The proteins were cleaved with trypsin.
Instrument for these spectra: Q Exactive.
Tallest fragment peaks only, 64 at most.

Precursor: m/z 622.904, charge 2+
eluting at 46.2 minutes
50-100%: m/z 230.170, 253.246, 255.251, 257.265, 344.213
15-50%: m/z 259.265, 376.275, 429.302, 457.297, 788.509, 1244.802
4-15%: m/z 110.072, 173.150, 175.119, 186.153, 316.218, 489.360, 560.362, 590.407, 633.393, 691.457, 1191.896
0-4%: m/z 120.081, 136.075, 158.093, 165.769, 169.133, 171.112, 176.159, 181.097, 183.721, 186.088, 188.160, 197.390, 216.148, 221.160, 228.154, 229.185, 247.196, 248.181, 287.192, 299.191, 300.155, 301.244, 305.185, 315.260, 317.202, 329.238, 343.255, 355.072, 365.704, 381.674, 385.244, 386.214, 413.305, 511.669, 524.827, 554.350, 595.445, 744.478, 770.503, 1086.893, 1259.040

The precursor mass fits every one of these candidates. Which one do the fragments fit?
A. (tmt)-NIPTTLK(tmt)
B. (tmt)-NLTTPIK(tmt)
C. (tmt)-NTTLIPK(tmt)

A fits best. b and y ions matched: 8 for A, 5 for B and 2 for C.

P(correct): 99%
Peak labels: {"intact tag": 230.170, "internal PTT": 300.155, "a1": 316.218, "b1": 344.213, "y1": 376.275, "a2": 429.302, "b2": 457.297, "y2": 489.360, "b3": 554.350, "y3": 590.407, "y4": 691.457, "y5-H2O": 770.503, "y5": 788.509, "parent": 1244.802}